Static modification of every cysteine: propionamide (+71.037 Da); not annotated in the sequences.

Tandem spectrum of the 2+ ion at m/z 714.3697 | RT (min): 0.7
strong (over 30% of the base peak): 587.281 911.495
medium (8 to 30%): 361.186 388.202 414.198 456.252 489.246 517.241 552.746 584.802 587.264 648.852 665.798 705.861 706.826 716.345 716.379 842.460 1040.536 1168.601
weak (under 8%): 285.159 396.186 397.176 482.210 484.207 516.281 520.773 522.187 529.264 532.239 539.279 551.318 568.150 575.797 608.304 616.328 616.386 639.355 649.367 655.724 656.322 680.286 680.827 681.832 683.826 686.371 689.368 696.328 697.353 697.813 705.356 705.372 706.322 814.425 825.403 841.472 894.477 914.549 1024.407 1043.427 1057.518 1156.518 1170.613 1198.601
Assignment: MKQEPVKPEEGR, firm
Elemental formula: C60H102N18O20S
Species: Homo sapiens
Fragment assignments:
ion	m/z
y3	361.19
b3	388.20
y8^2	456.25
a4	489.25
b4	517.24
y9^2	520.77
internal PVKPE	551.32
y10-H2O^2	575.80
y10^2	584.80
y5	587.28
y11^2	648.85
b6-NH3	696.33
y6-H2O	697.35
prec-H2O^2	705.37
prec-NH3^2	705.86
b7	841.47
y8-NH3	894.48
y8	911.50
y9	1040.54
y10	1168.60

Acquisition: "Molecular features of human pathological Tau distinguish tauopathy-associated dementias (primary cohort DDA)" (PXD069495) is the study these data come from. The specimen is from Homo sapiens. The peptides result from digestion with trypsin. The mass spectrometer used for acquisition was timsTOF Pro.